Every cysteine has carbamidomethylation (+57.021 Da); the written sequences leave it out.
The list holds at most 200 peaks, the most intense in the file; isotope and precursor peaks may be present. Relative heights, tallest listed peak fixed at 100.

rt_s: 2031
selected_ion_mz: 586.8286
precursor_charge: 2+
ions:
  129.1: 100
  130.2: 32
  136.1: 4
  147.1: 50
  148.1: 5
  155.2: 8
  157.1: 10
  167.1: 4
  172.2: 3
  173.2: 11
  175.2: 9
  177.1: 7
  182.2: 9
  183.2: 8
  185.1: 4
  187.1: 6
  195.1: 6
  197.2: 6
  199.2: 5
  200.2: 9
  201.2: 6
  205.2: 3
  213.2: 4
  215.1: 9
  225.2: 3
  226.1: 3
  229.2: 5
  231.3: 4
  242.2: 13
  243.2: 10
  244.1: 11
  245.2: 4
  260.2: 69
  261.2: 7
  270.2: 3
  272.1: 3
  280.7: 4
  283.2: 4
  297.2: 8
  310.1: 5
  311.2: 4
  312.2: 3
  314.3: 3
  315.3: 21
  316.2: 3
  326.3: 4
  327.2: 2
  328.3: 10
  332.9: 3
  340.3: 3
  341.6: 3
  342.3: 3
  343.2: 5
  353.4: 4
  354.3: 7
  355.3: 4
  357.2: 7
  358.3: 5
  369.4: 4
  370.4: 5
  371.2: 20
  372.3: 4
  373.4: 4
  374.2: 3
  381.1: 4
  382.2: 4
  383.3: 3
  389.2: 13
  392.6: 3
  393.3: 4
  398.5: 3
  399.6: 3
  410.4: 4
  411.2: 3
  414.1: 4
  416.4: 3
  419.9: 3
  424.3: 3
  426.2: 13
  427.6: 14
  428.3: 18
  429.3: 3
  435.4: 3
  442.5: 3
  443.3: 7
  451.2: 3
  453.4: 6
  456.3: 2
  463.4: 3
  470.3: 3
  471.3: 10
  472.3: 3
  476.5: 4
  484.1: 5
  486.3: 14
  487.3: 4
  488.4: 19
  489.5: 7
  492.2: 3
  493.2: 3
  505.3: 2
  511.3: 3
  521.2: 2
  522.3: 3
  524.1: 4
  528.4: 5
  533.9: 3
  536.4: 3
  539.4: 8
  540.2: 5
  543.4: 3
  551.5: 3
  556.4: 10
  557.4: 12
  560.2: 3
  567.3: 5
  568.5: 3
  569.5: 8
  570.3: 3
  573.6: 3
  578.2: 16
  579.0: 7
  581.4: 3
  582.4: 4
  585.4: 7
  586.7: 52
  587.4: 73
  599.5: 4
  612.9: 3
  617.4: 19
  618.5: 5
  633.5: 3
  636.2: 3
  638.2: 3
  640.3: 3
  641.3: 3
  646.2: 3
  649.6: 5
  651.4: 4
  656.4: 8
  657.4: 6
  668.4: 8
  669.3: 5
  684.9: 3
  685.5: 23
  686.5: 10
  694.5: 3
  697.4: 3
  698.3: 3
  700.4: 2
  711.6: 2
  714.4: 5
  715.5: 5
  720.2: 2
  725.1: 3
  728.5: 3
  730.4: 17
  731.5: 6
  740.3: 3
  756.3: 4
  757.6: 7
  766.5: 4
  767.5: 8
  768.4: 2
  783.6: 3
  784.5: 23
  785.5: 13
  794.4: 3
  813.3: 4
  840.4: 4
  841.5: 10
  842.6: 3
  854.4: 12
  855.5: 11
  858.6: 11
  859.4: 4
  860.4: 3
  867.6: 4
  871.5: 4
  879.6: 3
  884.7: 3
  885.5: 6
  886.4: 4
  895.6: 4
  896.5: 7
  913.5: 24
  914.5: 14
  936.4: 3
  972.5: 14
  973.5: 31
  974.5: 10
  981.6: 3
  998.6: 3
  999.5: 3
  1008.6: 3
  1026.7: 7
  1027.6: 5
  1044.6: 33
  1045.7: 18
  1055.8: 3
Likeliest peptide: KADQLEVELK [99%]
Precursor error: -1.9 ppm
Explained intensity: 43%
Cleavages seen: 9 of 9
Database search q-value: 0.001
Assignments: 129.1 is y1-H2O, 147.1 is y1, 172.2 is a2, 182.2 is b2-H2O, 200.2 is b2, 242.2 is y2-H2O, 260.2 is y2, 297.2 is b3-H2O, 315.3 is b3, 371.2 is y3-H2O, 389.2 is y3, 426.2 is b4-NH3, 443.3 is b4, 471.3 is y4-NH3, 472.3 is y4-NH3 isotope, 488.4 is y4, 489.5 is y4 isotope, 556.4 is b5, 617.4 is y5, 618.5 is y5 isotope, 668.4 is b6-NH3, 685.5 is b6, 686.5 is b6 isotope, 730.4 is y6, 731.5 is y6 isotope, 766.5 is b7-H2O, 784.5 is b7, 785.5 is b7 isotope, 841.5 is y7-NH3, 842.6 is y7-NH3 isotope, 858.6 is y7, 859.4 is y7 isotope, 913.5 is b8, 914.5 is b8 isotope, 973.5 is y8, 974.5 is y8 isotope, 1008.6 is b9-H2O, 1044.6 is y9, 1045.7 is y9 isotope

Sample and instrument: The sample was obtained from Synechococcus sp. Culture supernatants filtered (0.22 µm) and TCA-precipitated; cell pellets in LDS buffer; short SDS-PAGE, in-gel trypsin digestion; nanoLC (Ultimate 3000) Orbitrap Fusion MS/MS; MaxQuant LFQ. Conditions of this sample: strain: WH7803; genotype: wild type; medium: ASW medium. Cleaved with trypsin. Peptides were fragmented with HCD and the spectra were recorded on Orbitrap Fusion. Low-resolution MS/MS; allow 0.5 m/z on fragment masses.